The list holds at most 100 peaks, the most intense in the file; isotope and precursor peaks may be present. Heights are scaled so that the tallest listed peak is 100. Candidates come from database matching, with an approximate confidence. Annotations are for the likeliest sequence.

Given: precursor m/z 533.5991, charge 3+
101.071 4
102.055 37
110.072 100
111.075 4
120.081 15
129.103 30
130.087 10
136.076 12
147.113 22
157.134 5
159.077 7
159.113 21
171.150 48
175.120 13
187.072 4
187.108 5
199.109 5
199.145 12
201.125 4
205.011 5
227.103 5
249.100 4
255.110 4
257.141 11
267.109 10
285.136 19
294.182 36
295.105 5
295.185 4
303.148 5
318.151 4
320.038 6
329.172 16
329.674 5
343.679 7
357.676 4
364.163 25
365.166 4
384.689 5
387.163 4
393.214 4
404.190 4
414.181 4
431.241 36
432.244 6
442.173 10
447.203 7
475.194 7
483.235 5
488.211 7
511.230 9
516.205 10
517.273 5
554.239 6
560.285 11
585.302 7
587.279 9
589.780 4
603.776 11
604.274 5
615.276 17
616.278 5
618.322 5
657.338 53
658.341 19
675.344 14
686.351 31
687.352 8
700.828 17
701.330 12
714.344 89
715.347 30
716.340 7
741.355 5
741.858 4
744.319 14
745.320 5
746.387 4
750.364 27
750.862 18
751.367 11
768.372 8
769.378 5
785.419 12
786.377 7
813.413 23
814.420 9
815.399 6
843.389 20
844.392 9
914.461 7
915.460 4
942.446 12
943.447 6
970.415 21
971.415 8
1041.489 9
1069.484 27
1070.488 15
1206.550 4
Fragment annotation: y1 +K 147.113 | y2 +F 294.182 | y3 +H 431.241 | y4 +E 560.285 | y5 +P 657.338 | y5(2+) 329.172 | y6 +E 786.377 | y11(2+) 700.828 | y12(2+) +V 750.364 | b2 +VV 199.145 | b5 +DRD 585.302 | b6 +Q(deam) 714.344 | b6(2+) 357.676 | b7 +V 813.413 | y1-18 129.103 | y1-17 130.087 | y6-18 768.372 | y6-18(2+) 384.689 | y12-18(2+) 741.355 | a2 171.150 | a6 686.351 | a7 785.419 | internal EP-28 199.109 | internal EP 227.103 | internal EH-18 249.100 | internal HF-28 257.141 | internal EH 267.109 | internal HF 285.136 | internal PEH 364.163 | internal DRD 387.163 | internal EHF 414.181 | internal PEHF 511.230 | internal DRDQ(deam) 516.205 | Imm-E 102.055 | Imm-H 110.072 | Imm-F 120.081 | Imm-H 13C 111.075 | y2 13C 295.185 | y5(2+) 13C 329.674 | internal PEH 13C 365.166 | y3 13C 432.244 | y5 13C 658.341 | a6 13C 687.352 | y11(2+) 13C 701.330 | b6 13C 715.347 | y12-18(2+) 13C 741.858 | y12(2+) 13C 750.862 | y12(2+) 13C2 751.367 | y6-18 13C 769.378 | b7 13C 814.420
Hits:
1) VVDRDQ(deam)VEPEHFK, 0.99
Modifications: deamidation on Q6 | Formula: C70H107N19O24 | Theoretical neutral mass: 1597.7736 Da | Mass error: +1.1 ppm | Share of listed intensity explained: 69% | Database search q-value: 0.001 | Observed mass: 1597.775 Da

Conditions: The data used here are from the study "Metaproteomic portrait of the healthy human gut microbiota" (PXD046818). Sample conditions: organism: human gut metagenome; material: feces; clinical group: healthy. The digestion used trypsin. Setup: orbitrap, HCD.